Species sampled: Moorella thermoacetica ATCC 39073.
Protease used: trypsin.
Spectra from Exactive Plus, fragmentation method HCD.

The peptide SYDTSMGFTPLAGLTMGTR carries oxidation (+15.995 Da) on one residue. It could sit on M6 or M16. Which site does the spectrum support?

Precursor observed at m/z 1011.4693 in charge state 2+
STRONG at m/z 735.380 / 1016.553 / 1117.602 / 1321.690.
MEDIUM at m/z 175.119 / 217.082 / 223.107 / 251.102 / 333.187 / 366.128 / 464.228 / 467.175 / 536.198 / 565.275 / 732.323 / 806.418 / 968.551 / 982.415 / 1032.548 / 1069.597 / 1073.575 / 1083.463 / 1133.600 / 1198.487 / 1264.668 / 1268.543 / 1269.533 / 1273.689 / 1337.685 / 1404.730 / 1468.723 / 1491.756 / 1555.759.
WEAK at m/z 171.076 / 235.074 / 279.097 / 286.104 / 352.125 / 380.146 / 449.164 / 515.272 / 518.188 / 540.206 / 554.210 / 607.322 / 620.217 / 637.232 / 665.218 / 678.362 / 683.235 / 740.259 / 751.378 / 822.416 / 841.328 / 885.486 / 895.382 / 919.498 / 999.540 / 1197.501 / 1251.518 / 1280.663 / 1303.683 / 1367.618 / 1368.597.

The signal assigned to y10 at 1016.553, y11 at 1117.602 and y13 at 1321.690 is compatible with M6 and not with M16. M6 is the site: SYDTSM(ox)GFTPLAGLTMGTR.

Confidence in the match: secure
Peak labels:
y1: 175.119
y3: 333.187
y4: 464.228
y5: 565.275
y6: 678.362
y7: 735.380
y8: 806.418
y9: 919.498
y10: 1016.553
y11: 1117.602
y12: 1264.668
y13: 1321.690
y14: 1468.723
y15: 1555.759
b2: 251.102
b3: 366.128
b4: 467.175
b5: 554.210
y13-H2O: 1303.683
y14-CH4SO: 1404.730
y15-CH4SO: 1491.756
b4-H2O: 449.164
b5-H2O: 536.198
b6-H2O: 683.235
b7-H2O: 740.259
b12-H2O: 1269.533
a2: 223.107
int(DT): 217.082
int(SM(ox)): 235.074
int(YD): 279.097
int(YDT): 380.146